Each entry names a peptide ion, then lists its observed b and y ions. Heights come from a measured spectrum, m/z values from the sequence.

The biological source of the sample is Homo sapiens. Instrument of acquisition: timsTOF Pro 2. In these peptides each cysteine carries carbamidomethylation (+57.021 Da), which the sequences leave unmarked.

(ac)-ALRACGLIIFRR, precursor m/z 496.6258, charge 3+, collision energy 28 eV
(336.168,63) <b6++>
(352.732,45) <y5++>
(454.277,30) <b4>
(478.288,54) <y3>
(517.800,62) <y8++>
(553.319,74) <y9++>
(591.373,44) <y4>
(614.308,31) <b5>
(657.379,50) <b11++>
(671.329,100) <b6>
(704.457,5) <y5>
(784.413,75) <b7>
(897.497,64) <b8>
(1157.650,30) <b10>

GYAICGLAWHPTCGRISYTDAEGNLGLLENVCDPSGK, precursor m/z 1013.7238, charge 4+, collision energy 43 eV
(388.219,59) <y4>
(503.219,100) <y9++>
(503.246,82) <y5>
(565.244,55) <b5>
(663.277,42) <y6>
(744.332,73) <b13++>
(806.387,55) <b8>
(876.388,57) <y8>
(950.951,6) <b17++>
(1005.431,61) <y9>
(1118.515,33) <y10>
(1129.525,49) <b10>
(1140.520,77) <b20++>
(1176.038,66) <b21++>
(1176.555,14) <y22++>
(1288.620,65) <y12>
(1327.625,6) <b12>
(1467.687,45) <b27++>

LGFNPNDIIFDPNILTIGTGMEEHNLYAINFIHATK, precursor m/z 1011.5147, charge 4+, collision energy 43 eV
(432.224,64) <b4>
(472.272,87) <y8++>
(758.347,66) <b7>
(771.415,42) <y13++>
(830.452,51) <y7>
(835.936,100) <y14++>
(871.431,42) <b8>
(984.515,99) <b9>
(994.488,68) <y17++>
(1014.573,57) <y9>
(1073.523,69) <y19++>
(1130.065,66) <y20++>
(1131.583,72) <b10>
(1177.636,42) <y10>
(1180.589,53) <y21++>
(1237.131,68) <y22++>
(1246.610,94) <b11>
(1343.663,22) <b12>
(1350.694,74) <y24++>
(1399.221,85) <y25++>
(1456.734,65) <y26++>
(1457.706,84) <b13>
(1570.790,58) <b14>

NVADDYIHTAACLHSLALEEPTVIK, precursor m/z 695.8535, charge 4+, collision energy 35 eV
(260.197,40) <y2>
(515.210,85) <b5>
(557.366,85) <y5>
(668.877,78) <y12++>
(686.408,57) <y6>
(791.359,43) <b7>
(815.451,57) <y7>
(840.953,92) <y15++>
(876.472,73) <y16++>
(926.936,60) <b17++>
(926.995,100) <y17++>
(928.535,81) <y8>
(995.525,85) <y18++>
(999.572,28) <y9>
(1112.656,44) <y10>
(1199.688,44) <y11>

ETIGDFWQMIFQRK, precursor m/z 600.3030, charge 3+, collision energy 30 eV
(699.853,52) <y10++>
(728.364,51) <y11++>
(784.906,100) <y12++>
(822.465,45) <y6>
(849.378,30) <b7>
(950.524,28) <y7>
(1136.603,21) <y8>

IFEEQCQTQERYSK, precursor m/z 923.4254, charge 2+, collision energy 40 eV
(261.160,100) <b2>
(553.309,42) <y4>
(807.334,42) <b6>
(911.458,29) <y7>
(1036.440,45) <b8>
(1164.499,69) <b9>
(1199.547,48) <y9>

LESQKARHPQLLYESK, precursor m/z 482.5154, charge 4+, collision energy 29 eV
(234.145,41) <y2>
(243.134,71) <b2>
(363.187,61) <y3>
(407.233,97) <b7++>
(458.225,51) <b4>
(475.762,67) <b8++>
(489.269,57) <y8++>
(524.288,82) <b9++>
(526.251,44) <y4>
(588.318,41) <b10++>
(635.849,100) <y10++>
(639.335,28) <y5>
(644.860,76) <b11++>
(671.367,47) <y11++>
(701.402,76) <b12++>
(735.415,78) <y12++>
(752.419,38) <y6>
(799.444,51) <y13++>
(880.477,73) <y7>
(950.517,54) <b8>
(977.530,62) <y8>